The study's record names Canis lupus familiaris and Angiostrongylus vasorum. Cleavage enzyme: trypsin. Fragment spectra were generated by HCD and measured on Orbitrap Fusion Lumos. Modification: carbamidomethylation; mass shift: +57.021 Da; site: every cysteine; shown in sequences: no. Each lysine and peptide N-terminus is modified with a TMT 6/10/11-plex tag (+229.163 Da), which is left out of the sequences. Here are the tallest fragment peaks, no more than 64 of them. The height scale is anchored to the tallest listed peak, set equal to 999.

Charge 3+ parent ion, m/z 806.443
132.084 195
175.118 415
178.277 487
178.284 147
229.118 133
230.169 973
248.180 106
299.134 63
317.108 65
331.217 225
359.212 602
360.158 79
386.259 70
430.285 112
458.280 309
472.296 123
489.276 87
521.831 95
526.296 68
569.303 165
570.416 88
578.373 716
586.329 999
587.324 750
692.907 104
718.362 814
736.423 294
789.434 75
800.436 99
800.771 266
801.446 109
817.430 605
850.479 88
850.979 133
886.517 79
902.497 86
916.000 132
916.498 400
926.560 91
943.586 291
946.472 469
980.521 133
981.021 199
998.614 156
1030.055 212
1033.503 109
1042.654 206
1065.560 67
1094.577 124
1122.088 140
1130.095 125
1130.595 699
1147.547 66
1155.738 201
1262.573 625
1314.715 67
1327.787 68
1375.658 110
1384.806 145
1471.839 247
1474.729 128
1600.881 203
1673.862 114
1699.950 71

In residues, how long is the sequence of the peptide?
The peptide has 19 residues.

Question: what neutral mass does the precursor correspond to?
First m/z − 1.00728, then × 3: 2416.307 Da.

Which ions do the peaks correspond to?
{"175.118": "y1", "489.276": "y5", "586.329": "y6", "943.586": "y7", "472.296": "y7^2", "1042.654": "y8", "521.831": "y8^2", "1155.738": "y9", "578.373": "y9^2", "1327.787": "y11", "1384.806": "y12", "692.907": "y12^2", "1471.839": "y13", "736.423": "y13^2", "1600.881": "y14", "1699.950": "y15", "850.479": "y15^2", "916.000": "y16^2", "980.521": "y17^2", "1030.055": "y18^2", "359.212": "b1", "458.280": "b2", "587.324": "b3", "718.362": "b4", "817.430": "b5", "946.472": "b6", "1033.503": "b7", "1147.547": "b9", "1262.573": "b10", "1375.658": "b11", "1474.729": "b12", "916.498": "b13^2", "1065.560": "b17^2", "926.560": "y7-NH3", "331.217": "a1", "430.285": "a2", "789.434": "a5", "800.436": "p-H2O^3", "800.771": "p-NH3^3", "229.118": "int(VQ(deam))", "299.134": "int(PGGS)", "317.108": "int(SGGD)", "360.158": "int(VQ(deam)M)", "570.416": "int(LVK)", "230.169": "cleaved tag", "850.979": "y15^2+i", "981.021": "y17^2+i"}

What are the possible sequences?
EVQ(deam)MVESGGDLVKPGGSLR, probability 99%